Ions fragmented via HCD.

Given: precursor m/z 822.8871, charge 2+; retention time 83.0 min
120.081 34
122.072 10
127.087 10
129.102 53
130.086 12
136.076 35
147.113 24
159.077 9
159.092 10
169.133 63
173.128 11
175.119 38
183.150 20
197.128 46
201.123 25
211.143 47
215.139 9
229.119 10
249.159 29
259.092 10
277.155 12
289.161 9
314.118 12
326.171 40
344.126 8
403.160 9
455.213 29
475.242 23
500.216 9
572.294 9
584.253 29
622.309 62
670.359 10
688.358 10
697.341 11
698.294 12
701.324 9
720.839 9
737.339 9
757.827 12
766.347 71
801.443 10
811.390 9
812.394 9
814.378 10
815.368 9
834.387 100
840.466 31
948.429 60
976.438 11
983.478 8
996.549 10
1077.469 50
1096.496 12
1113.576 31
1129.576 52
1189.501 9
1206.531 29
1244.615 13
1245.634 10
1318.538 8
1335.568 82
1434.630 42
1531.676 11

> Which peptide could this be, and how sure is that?
#1 IPVEEENPDFWNR (prob. 99%)

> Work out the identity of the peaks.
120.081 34 immonium F
122.072 10 n/a
127.087 10 n/a
129.102 53 n/a
130.086 12 n/a
136.076 35 n/a
147.113 24 n/a
159.077 9 n/a
159.092 10 immonium W
169.133 63 PV-CO internal
173.128 11 n/a
175.119 38 y1
183.150 20 a2
197.128 46 PV internal
201.123 25 VE-CO internal
211.143 47 b2
215.139 9 n/a
229.119 10 VE internal
249.159 29 n/a
259.092 10 EE internal
277.155 12 n/a
289.161 9 y2
314.118 12 n/a
326.171 40 PVE internal
344.126 8 n/a
403.160 9 n/a
455.213 29 PVEE internal
475.242 23 y3
500.216 9 n/a
572.294 9 n/a
584.253 29 PVEEE internal
622.309 62 y4
670.359 10 n/a
688.358 10 n/a
697.341 11 b6
698.294 12 PVEEEN internal
701.324 9 n/a
720.839 9 n/a
737.339 9 y5
757.827 12 y12-NH3(2+)
766.347 71 y12(2+)
801.443 10 n/a
811.390 9 b7
812.394 9 n/a
814.378 10 prec-NH3(2+)
815.368 9 n/a
834.387 100 y6
840.466 31 n/a
948.429 60 y7
976.438 11 n/a
983.478 8 n/a
996.549 10 n/a
1077.469 50 y8
1096.496 12 n/a
1113.576 31 n/a
1129.576 52 n/a
1189.501 9 y9-NH3
1206.531 29 y9
1244.615 13 n/a
1245.634 10 n/a
1318.538 8 y10-NH3
1335.568 82 y10
1434.630 42 y11
1531.676 11 y12

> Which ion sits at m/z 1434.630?
The ion y11 accounts for m/z 1434.630: the last 11 residues (VEEENPDFWNR), charge 1+.